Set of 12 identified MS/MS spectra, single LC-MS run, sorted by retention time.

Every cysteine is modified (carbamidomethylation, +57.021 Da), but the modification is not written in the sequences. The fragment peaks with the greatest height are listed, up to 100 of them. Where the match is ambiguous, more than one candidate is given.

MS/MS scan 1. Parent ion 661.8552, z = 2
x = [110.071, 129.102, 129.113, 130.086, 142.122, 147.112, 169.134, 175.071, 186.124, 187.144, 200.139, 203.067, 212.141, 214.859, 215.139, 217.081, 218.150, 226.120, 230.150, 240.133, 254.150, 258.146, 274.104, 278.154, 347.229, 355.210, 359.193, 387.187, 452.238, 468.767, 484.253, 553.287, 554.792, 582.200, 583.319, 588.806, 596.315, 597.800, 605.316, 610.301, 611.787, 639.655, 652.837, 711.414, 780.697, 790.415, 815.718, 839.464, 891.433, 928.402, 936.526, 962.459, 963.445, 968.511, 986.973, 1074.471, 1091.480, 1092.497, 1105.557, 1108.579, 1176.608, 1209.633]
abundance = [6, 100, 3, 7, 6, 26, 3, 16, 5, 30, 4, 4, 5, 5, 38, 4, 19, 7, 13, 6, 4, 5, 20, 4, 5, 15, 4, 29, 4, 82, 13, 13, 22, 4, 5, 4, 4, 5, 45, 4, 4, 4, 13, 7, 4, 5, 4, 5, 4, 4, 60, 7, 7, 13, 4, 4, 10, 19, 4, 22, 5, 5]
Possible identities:
- ITGDPQKVEHAK	99%
Error: -2.4 ppm; Share of listed intensity explained: 76%; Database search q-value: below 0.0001
Peaks accounted for: 129.102 (y1-H2O); 468.767 (y8²⁺); 936.526 (y8); 605.316 (y11²⁺); 215.139 (b2); 187.144 (a2); 387.187 (b4); 147.112 (y1); 554.792 (y10²⁺); 1108.579 (y10); 274.104 (internal TGD); 218.150 (y2); 355.210 (y3); 484.253 (y4); 968.511 (b9); 553.287 (b10²⁺); 711.414 (y6); 130.086 (y1-NH3); 226.120 (internal PQ); 110.071 (imm(H)); 1209.633 (y11); 1176.608 (b11); 583.319 (y5); 839.464 (b8); 254.150 (b3-H2O); 588.806 (b11²⁺); 596.315 (y11-H2O²⁺); 1105.557 (b10); 200.139 (y2-H2O); 359.193 (a4)

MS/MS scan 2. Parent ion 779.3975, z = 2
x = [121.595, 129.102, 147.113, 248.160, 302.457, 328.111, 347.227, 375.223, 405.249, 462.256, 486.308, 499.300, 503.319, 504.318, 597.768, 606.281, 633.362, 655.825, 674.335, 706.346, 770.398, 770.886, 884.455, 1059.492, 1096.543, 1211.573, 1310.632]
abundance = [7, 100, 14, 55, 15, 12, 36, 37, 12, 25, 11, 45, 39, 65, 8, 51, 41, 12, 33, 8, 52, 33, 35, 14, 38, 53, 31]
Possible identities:
- RVKDAAENPDDVTK	90%
Error: +0.6 ppm; Share of listed intensity explained: 73%; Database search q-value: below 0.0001; Source protein: 60S ribosomal protein L13 (100116342, K7IV97)
Peaks accounted for: 129.102 (y1-H2O); 248.160 (y2); 1211.573 (b11); 770.398 (parent-H2O²⁺); 606.281 (b11²⁺); 499.300 (b4); 1096.543 (b10); 347.227 (y3); 884.455 (b8); 674.335 (y6); 770.886 (parent-NH3²⁺); 1310.632 (b12); 462.256 (y4); 1059.492 (y10); 147.113 (y1); 655.825 (b12²⁺); 706.346 (b13²⁺); 597.768 (b11-NH3²⁺)

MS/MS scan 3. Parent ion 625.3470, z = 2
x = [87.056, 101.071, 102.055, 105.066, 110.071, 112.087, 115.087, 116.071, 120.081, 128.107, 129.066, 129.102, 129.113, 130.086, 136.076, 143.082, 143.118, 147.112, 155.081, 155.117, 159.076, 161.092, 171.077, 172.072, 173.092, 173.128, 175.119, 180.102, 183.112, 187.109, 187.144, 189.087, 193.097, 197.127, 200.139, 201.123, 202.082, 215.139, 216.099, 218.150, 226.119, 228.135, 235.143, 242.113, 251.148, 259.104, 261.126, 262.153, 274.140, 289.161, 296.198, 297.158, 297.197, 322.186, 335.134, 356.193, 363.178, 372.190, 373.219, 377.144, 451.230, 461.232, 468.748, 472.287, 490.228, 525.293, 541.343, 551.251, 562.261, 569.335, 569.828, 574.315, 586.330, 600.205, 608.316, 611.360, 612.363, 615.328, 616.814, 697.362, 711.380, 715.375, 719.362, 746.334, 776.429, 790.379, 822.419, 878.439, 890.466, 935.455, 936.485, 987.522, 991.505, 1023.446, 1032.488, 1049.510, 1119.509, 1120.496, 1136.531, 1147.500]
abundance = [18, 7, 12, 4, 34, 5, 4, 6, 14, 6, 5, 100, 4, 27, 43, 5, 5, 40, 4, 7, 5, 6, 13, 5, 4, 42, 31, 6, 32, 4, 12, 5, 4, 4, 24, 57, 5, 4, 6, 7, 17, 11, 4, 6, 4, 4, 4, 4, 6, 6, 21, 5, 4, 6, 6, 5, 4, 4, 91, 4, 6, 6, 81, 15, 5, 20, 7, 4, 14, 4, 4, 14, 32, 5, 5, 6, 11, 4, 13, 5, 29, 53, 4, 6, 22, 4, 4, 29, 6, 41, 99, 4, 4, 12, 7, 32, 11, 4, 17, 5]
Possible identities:
- VTLPQHLENAK	99%
Error: -2.5 ppm; Share of listed intensity explained: 46%; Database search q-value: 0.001; Source protein: 3'(2'),5'-bisphosphate nucleotidase 1 (100121277, A0A7M7QXY6)
Peaks accounted for: 129.102 (y1-H2O); 936.485 (y8); 468.748 (y8²⁺); 201.123 (b2); 173.128 (a2); 147.112 (y1); 110.071 (imm(H)); 183.112 (b2-H2O); 711.380 (y6); 130.086 (y1-NH3); 200.139 (y2-H2O); 296.198 (b3-H2O); 525.293 (y9²⁺); 87.056 (imm(N)); 574.315 (y5); 102.055 (imm(E)); 101.071 (imm(Q)); 218.150 (y2); 461.232 (y4); 356.193 (y6²⁺); 822.419 (y7-NH3); 363.178 (internal PQH)
Another precursor seems to contribute: LSNGYENVPTR (2+, m/z 625.31): 175.119 (y1); 372.190 (b4); 373.219 (y3); 472.287 (y4); 586.330 (y5); 715.375 (y6); 878.439 (y7); 935.455 (y8); 1136.531 (y10)

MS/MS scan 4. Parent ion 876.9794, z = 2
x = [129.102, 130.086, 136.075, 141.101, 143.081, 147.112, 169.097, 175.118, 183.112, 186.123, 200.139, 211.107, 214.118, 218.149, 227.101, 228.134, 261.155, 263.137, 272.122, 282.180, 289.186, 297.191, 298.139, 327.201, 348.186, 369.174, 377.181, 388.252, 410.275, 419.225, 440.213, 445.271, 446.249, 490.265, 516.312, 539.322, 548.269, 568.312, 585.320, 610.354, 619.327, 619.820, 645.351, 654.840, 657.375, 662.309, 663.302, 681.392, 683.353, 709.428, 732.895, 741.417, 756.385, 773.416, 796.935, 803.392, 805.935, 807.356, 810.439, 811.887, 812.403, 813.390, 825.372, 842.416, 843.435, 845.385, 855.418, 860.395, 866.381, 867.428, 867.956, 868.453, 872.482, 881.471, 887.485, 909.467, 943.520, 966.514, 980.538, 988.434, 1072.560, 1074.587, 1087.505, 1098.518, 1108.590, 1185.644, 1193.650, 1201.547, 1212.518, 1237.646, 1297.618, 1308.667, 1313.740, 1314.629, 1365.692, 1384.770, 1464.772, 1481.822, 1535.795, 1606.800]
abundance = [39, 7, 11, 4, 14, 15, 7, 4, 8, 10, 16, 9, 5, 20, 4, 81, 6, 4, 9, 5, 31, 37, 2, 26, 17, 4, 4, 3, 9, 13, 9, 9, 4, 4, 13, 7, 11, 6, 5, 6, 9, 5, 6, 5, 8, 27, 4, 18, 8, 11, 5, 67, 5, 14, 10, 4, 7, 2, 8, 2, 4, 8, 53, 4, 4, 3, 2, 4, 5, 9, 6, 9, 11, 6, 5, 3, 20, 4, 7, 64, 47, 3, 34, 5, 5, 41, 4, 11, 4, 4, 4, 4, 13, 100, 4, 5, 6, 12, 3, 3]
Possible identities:
- AAEPAKIEAVQEAGVAAK	99%
Error: +1.4 ppm; Share of listed intensity explained: 57%; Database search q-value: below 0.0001; Source protein: Uncharacterized protein (A0A7M7IMA8)
Peaks accounted for: 228.134 (internal VQ); 741.417 (y15²⁺); 1072.560 (y11); 1185.644 (y12); 129.102 (y1-H2O); 297.191 (internal PAK); 289.186 (y3); 218.149 (y2); 943.520 (y10); 681.392 (b7); 200.139 (y2-H2O); 147.112 (y1); 143.081 (b2); 773.416 (y8); 516.312 (y6); 1313.740 (y13); 1481.822 (y15); 872.482 (y9); 796.935 (y16-H2O²⁺); 619.327 (b12²⁺); 410.275 (internal PAKI); 272.122 (b3); 440.213 (b5); 868.453 (parent-NH3²⁺); 445.271 (y5); 683.353 (b14²⁺); 657.375 (y13²⁺); 810.439 (b8); 805.935 (y16²⁺); 980.538 (b10); 130.086 (y1-NH3); 169.097 (internal PA); 1464.772 (b15); 867.956 (parent-H2O²⁺); 568.312 (b6); 881.471 (b9); 645.351 (y7); 610.354 (internal PAKIEA); 1108.590 (b11); 732.895 (b15²⁺); 1384.770 (y14); 756.385 (y8-NH3); 654.840 (b13²⁺); 1237.646 (b12); 141.101 (internal PA-CO); 227.101 (internal EP); 369.174 (b4); 1365.692 (b14); 1308.667 (b13); 1535.795 (b16); 388.252 (y4); 298.139 (internal AEP)

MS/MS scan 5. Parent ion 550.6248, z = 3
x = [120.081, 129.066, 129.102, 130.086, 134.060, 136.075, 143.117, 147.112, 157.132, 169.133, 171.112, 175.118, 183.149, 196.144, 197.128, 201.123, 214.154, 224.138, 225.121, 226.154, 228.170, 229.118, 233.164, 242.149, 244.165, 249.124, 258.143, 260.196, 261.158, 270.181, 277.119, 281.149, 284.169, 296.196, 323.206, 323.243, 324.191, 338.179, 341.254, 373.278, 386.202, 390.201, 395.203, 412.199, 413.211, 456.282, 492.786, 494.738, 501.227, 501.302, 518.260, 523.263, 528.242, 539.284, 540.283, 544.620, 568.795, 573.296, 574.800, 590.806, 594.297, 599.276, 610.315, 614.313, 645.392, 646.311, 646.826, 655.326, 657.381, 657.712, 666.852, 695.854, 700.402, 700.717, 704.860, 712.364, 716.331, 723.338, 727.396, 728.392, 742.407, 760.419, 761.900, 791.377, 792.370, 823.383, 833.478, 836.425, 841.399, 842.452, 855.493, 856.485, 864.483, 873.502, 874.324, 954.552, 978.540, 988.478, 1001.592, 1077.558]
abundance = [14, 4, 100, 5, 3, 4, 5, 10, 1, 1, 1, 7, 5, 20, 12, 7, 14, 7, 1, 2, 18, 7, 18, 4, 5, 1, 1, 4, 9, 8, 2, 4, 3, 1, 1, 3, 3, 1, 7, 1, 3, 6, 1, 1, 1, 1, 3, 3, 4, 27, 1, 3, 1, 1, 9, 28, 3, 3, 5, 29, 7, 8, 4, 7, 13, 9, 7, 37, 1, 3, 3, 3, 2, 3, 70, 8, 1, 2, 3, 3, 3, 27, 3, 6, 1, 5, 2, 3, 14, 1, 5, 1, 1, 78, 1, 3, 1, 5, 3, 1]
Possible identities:
- QIVETSRLEAANYR	99%
Error: -0.4 ppm; Share of listed intensity explained: 28%; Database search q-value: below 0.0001
Peaks accounted for: 704.860 (y12²⁺); 655.326 (y11²⁺); 590.806 (y10²⁺); 544.620 (parent-H2O³⁺); 214.154 (a2); 540.283 (y9²⁺); 594.297 (y5); 224.138 (b2-H2O); 175.118 (y1); 136.075 (imm(Y)); 242.149 (b2); 324.191 (b3-NH3); 523.263 (y4); 836.425 (y7); 695.854 (y12-H2O²⁺); 723.338 (y6); 338.179 (y2); 225.121 (b2-NH3); 323.206 (b3-H2O)
Another precursor seems to contribute: VKLDGSQLIK (2+, m/z 550.84): 147.112 (y1); 228.170 (b2); 260.196 (y2); 341.254 (b3); 373.278 (y3); 456.282 (b4); 645.392 (y6); 728.392 (b7); 760.419 (y7); 873.502 (y8); 1001.592 (y9)

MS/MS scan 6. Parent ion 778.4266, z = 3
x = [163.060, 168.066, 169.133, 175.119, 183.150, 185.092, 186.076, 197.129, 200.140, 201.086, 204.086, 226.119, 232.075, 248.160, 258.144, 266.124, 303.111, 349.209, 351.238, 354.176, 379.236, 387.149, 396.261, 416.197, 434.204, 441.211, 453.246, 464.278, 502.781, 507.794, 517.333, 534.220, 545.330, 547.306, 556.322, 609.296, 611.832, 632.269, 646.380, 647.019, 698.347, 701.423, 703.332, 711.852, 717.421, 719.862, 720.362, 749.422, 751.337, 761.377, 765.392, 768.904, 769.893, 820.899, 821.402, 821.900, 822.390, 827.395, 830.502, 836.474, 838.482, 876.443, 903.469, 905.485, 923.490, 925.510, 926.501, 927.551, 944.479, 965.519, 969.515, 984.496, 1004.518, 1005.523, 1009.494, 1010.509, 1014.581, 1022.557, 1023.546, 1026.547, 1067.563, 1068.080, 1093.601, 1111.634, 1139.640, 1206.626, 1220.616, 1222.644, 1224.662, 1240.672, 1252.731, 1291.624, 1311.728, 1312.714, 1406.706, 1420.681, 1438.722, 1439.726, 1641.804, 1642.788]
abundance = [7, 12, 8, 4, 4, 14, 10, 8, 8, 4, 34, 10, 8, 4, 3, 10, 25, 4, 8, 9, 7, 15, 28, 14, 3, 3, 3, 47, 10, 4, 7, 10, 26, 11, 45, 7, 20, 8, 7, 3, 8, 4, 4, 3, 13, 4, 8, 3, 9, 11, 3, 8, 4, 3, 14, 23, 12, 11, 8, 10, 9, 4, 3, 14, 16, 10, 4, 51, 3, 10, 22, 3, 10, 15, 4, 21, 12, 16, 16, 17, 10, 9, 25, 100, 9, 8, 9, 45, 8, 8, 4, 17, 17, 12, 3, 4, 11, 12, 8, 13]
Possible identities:
- KAPVPQQSSVAEPSPLAEKLEK	99%
Error: -2.5 ppm; Share of listed intensity explained: 52%; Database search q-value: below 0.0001
Peaks accounted for: 1111.634 (y10); 927.551 (y8); 464.278 (y8²⁺); 556.322 (y10²⁺); 1222.644 (b12); 396.261 (b4); 1093.601 (b11); 969.515 (y18²⁺); 611.832 (b12²⁺); 1311.728 (y12); 1022.557 (b10); 923.490 (b9); 1005.523 (b10-NH3); 185.092 (internal PS); 905.485 (b9-H2O); 717.421 (y6); 1014.581 (y9); 547.306 (b11²⁺); 226.119 (internal PQ); 1067.563 (y20²⁺); 836.474 (b8); 502.781 (b10-H2O²⁺); 354.176 (internal PQQ); 197.129 (internal PV); 200.140 (b2); 1240.672 (y11); 830.502 (y7); 169.133 (internal PV-CO); 379.236 (b4-NH3); 517.333 (y4); 646.380 (y5); 201.086 (internal AE); 507.794 (y9²⁺); 453.246 (b9-H2O²⁺); 258.144 (y2-H2O); 1406.706 (b14); 749.422 (b7); 441.211 (internal PQQS)
Another precursor seems to contribute: CAALLTSHGVPVTTK (2+, m/z 777.92): 232.075 (b2); 248.160 (y2); 303.111 (b3); 349.209 (y3); 416.197 (b4); 545.330 (y5); 701.423 (y7); 838.482 (y8); 925.510 (y9); 1010.509 (b10); 1139.640 (y11); 1206.626 (b12); 1252.731 (y12)

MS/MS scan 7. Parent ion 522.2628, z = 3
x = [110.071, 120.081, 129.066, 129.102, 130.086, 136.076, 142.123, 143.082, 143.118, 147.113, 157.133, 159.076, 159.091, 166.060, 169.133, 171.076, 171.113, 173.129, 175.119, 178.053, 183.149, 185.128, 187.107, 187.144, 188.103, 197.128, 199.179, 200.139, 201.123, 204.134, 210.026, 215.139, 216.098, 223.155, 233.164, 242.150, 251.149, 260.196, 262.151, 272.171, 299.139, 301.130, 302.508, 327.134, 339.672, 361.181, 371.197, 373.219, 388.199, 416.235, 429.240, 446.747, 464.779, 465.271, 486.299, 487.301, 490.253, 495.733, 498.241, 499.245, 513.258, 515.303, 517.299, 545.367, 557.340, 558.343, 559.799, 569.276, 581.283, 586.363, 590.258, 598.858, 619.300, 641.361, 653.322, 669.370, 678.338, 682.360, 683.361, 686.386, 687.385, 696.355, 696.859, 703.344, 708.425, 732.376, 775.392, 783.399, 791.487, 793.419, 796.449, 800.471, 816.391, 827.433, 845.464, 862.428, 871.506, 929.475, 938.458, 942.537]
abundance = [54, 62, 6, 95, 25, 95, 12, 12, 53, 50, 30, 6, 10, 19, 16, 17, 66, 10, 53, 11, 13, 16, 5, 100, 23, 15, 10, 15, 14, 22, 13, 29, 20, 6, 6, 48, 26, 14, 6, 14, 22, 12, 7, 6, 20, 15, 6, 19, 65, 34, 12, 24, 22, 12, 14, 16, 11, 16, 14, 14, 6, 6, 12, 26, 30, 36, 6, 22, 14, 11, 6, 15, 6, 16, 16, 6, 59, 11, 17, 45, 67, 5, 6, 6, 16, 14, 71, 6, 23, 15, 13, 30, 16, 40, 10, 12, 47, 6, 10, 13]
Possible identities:
- MKDSQLSPPCFVR	90%
Error: +8.2 ppm; Share of listed intensity explained: 17%; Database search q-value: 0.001
Peaks accounted for: 775.392 (y6); 388.199 (y6²⁺); 120.081 (imm(F)); 678.338 (y5); 175.119 (y1); 339.672 (y5²⁺); 653.322 (y11²⁺); 581.283 (y4); 862.428 (y7); 703.344 (b6); 590.258 (b5)
Another precursor seems to contribute: VAAIEALPTR (2+, m/z 520.81): 171.113 (b2); 242.150 (b3); 373.219 (y3); 557.340 (y5); 686.386 (y6)

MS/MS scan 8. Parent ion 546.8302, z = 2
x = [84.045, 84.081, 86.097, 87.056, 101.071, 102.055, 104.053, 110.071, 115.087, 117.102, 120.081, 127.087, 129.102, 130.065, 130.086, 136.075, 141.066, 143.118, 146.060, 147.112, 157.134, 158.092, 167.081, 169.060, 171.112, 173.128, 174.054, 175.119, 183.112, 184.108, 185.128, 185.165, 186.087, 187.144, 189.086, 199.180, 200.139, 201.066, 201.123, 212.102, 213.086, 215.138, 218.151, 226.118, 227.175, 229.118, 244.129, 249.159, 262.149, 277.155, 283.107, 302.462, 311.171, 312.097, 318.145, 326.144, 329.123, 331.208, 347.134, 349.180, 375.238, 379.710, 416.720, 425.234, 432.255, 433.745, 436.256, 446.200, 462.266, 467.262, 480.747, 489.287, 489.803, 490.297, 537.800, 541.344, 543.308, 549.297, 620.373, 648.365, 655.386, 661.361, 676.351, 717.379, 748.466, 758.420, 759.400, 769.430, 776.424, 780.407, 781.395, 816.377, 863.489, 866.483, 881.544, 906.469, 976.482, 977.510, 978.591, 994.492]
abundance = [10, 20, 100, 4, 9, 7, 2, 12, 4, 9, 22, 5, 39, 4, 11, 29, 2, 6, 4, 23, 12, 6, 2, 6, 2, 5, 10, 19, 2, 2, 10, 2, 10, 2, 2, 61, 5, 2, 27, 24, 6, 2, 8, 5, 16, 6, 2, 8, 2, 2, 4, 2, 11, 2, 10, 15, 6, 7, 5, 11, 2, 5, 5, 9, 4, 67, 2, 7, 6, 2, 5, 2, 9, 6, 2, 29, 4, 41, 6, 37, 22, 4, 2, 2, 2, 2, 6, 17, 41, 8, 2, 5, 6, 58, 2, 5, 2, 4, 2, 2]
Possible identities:
- LIPNNPIGVR	99%
Error: +0.7 ppm; Share of listed intensity explained: 39%; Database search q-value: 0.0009
Peaks accounted for: 86.097 (imm(L/I)); 433.745 (y8²⁺); 199.180 (a2); 866.483 (y8); 541.344 (y5); 655.386 (y6); 175.119 (y1); 769.430 (y7); 227.175 (b2); 326.144 (internal PNN); 425.234 (y8-NH3²⁺); 331.208 (y3); 158.092 (y1-NH3); 87.056 (imm(N))

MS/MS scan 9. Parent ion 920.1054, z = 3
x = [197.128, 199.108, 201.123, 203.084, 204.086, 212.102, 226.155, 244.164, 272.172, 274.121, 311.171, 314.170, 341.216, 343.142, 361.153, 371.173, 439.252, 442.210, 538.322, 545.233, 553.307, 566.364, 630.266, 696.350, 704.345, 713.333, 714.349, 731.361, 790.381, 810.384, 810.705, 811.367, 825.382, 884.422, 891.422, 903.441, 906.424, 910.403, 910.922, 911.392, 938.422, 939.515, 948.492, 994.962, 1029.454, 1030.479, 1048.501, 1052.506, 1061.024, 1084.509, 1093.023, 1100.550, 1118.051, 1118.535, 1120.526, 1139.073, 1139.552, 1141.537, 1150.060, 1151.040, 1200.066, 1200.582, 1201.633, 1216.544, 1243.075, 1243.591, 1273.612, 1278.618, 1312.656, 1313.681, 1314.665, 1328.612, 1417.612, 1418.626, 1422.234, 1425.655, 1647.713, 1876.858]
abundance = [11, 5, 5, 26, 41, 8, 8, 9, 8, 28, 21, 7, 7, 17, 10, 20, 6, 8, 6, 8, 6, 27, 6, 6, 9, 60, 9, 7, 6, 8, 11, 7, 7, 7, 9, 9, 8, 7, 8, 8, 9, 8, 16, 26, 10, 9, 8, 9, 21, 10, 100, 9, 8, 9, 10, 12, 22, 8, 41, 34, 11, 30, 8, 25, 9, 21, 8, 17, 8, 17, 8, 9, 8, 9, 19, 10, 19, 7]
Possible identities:
- MAASVNPVIEVTENSGEYTM[Oxidation]KTQSR	90%
Error: -0.2 ppm; Share of listed intensity explained: 40%; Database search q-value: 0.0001; Source protein: Fatty acid-binding protein, muscle (100120312, A0A7M7G8K8)
Peaks accounted for: 1093.023 (y19²⁺); 1150.060 (y20²⁺); 274.121 (b3); 994.962 (y17²⁺); 203.084 (b2); 1216.544 (y10); 311.171 (internal VNP); 1061.024 (y19-CH4SO²⁺); 1647.713 (y14); 343.142 (b4-H2O); 1278.618 (y23²⁺); 1084.509 (y19-NH3²⁺); 361.153 (b4); 1243.075 (y22²⁺); 1418.626 (y12 iso1); 1030.479 (y8); 938.422 (y16²⁺); 1118.051 (y20-CH4SO²⁺); 1417.612 (y12); 442.210 (b5-H2O); 1141.537 (y9-H2O); 906.424 (y16-CH4SO²⁺); 439.252 (internal PVIE); 538.322 (internal PVIEV)

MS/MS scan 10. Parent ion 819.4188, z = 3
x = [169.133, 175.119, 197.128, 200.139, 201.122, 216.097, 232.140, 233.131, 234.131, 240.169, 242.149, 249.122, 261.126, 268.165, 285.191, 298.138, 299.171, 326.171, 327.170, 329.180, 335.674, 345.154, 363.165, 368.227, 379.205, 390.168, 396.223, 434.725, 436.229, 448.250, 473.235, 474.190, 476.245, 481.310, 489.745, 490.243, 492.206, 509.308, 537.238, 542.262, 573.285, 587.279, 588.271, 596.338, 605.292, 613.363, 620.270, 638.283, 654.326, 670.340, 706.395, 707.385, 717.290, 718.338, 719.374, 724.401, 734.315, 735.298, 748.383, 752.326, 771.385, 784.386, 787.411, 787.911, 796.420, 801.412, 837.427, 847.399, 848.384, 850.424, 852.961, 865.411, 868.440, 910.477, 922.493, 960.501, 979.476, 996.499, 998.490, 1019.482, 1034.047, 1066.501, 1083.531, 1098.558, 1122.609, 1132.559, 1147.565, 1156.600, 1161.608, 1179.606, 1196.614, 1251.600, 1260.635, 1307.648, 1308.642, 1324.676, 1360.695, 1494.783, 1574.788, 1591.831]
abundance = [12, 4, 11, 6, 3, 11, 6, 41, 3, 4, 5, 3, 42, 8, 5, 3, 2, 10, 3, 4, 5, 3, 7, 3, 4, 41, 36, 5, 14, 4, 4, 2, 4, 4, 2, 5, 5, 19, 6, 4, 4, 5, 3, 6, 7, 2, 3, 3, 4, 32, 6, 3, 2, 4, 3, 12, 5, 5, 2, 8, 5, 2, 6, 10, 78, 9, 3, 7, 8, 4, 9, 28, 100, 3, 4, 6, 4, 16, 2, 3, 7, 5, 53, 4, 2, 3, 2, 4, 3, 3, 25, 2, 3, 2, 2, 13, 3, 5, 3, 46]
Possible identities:
- M[Oxidation]LEFTNIPGLQISQPTPHGFGR	99%
Error: +1.1 ppm; Share of listed intensity explained: 87%; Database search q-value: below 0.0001; Source protein: Small ribosomal subunit protein eS17 (100115357, A0A7M7GAB1)
Peaks accounted for: 868.440 (y8); 796.420 (y15²⁺); 1083.531 (y10); 1591.831 (y15); 261.126 (b2); 390.168 (b3); 233.131 (a2); 396.223 (internal PGLQ); 670.340 (y6); 865.411 (b7); 1196.614 (y11); 509.308 (internal PGLQI); 996.499 (y9); 436.229 (y4); 1324.676 (y12); 197.128 (b2-CH4SO); 216.097 (internal TN); 787.911 (y15-NH3²⁺); 326.171 (b3-CH4SO); 801.412 (b7-CH4SO); 852.961 (y16²⁺); 848.384 (b7-NH3); 268.165 (internal IPG); 752.326 (b6); 363.165 (internal FTN); 1034.047 (y19²⁺); 847.399 (b7-H2O); 232.140 (y2); 537.238 (b4); 596.338 (internal PGLQIS); 960.501 (y18²⁺); 787.411 (y15-H2O²⁺); 434.725 (y8²⁺); 242.149 (internal LQ); 734.315 (b6-H2O); 335.674 (y6²⁺); 1066.501 (y10-NH3); 735.298 (b6-NH3); 1494.783 (y14); 490.243 (y9-NH3²⁺); 771.385 (y7); 492.206 (internal EFTN); 850.424 (y8-H2O); 1098.558 (y20²⁺); 379.205 (y3); 175.119 (y1); 654.326 (y12-NH3²⁺); 473.235 (b4-CH4SO); 573.285 (y5); 476.245 (internal FTNI); 979.476 (y9-NH3); 329.180 (internal TNI); 542.262 (y10²⁺); 345.154 (internal FTN-H2O); 1574.788 (y15-NH3); 249.122 (internal FT); 620.270 (b5-H2O); 201.122 (internal IS); 1260.635 (b11); 1019.482 (b9); 638.283 (b5); 1132.559 (b10); 719.374 (y13²⁺); 1308.642 (y12-NH3 iso1); 489.745 (y9-H2O²⁺); 1307.648 (y12-NH3); 299.171 (internal GLQ)

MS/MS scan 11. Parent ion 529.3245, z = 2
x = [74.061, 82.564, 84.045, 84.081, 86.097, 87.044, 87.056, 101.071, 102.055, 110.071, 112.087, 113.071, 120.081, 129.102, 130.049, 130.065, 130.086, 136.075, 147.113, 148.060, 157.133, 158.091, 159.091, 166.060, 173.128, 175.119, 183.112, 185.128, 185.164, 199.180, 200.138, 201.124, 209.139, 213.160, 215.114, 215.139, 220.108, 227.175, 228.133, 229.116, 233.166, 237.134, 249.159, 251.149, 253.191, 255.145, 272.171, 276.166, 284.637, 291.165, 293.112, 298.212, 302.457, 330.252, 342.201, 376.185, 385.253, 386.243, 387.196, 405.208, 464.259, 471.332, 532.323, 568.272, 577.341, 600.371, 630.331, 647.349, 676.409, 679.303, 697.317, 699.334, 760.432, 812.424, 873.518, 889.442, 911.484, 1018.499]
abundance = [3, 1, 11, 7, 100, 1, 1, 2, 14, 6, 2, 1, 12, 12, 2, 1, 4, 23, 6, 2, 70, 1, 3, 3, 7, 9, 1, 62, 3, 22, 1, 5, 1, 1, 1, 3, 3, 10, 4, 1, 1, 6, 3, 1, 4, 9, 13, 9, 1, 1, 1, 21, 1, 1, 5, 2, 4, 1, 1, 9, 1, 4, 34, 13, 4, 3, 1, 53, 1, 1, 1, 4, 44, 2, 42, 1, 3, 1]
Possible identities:
- AILLDFIPR	99%
Error: +1.2 ppm; Share of listed intensity explained: 71%; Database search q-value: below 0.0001; Source protein: 15-hydroxyprostaglandin dehydrogenase [NAD(+)] (103315740, A0A7M7H8T2)
Peaks accounted for: 86.097 (imm(L/I)); 157.133 (a2); 185.128 (b2); 647.349 (y5); 760.432 (y6); 873.518 (y7); 532.323 (y4); 199.180 (internal IL-CO); 298.212 (b3); 272.171 (y2); 120.081 (imm(F)); 227.175 (internal IL); 175.119 (y1); 255.145 (y2-NH3); 201.124 (internal LD-CO); 342.201 (internal LLD); 385.253 (y3); 376.185 (internal LDF); 112.087 (imm(R-NH3)); 158.091 (y1-NH3); 229.116 (internal LD)

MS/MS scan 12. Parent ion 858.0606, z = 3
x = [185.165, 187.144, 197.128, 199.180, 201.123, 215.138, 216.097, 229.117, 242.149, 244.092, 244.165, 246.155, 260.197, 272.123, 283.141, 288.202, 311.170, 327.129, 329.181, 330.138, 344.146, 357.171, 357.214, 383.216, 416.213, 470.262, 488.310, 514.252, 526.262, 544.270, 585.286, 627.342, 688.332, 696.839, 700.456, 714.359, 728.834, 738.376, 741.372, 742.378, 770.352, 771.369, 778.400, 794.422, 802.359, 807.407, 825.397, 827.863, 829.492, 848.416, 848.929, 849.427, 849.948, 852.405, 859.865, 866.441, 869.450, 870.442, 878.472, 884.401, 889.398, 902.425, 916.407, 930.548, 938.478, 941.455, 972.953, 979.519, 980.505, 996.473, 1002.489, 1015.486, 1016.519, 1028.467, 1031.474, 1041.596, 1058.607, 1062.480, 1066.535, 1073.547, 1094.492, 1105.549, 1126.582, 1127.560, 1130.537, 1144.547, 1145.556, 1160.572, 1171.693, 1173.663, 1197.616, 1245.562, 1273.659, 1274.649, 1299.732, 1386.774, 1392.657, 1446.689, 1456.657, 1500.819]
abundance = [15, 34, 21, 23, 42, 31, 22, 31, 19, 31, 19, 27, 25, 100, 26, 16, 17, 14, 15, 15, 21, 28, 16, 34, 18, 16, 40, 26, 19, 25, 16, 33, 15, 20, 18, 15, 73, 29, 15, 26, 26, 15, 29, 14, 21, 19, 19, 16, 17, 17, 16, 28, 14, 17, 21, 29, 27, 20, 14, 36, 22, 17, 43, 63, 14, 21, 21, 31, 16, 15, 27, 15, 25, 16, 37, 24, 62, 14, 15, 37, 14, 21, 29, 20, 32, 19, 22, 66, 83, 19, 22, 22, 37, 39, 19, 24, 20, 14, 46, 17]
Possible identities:
- GVDLDQLLDM[Oxidation]PNDQLM[Oxidation]DLMHAR	90%
Error: -6.5 ppm; Share of listed intensity explained: 30%; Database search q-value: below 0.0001; Source protein: 40S ribosomal protein S15 (100113507, A0A7M7LL64)
Peaks accounted for: 272.123 (b3); 728.834 (y12²⁺); 1456.657 (y12); 916.407 (y15²⁺); 383.216 (y3); 627.342 (y5); 1130.537 (y9); 1002.489 (y8); 246.155 (y2); 514.252 (y4); 770.352 (y13-CH4SO²⁺); 889.398 (y7); 1245.562 (y10); 972.953 (y16²⁺); 344.146 (internal DLD); 802.359 (y13²⁺); 859.865 (y14²⁺); 1392.657 (y12-CH4SO); 696.839 (y12-CH4SO²⁺); 825.397 (y7-CH4SO); 470.262 (internal LDQL); 827.863 (y14-CH4SO²⁺); 1028.467 (y17-NH3²⁺); 741.372 (b7); 1066.535 (y9-CH4SO); 938.478 (y8-CH4SO); 1094.492 (y18²⁺); 327.129 (internal PND)

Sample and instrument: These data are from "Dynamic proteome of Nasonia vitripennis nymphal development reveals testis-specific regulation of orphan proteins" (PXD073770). Sample: Nasonia vitripennis. The digest was prepared with trypsin. MS instrument: Q Exactive HF.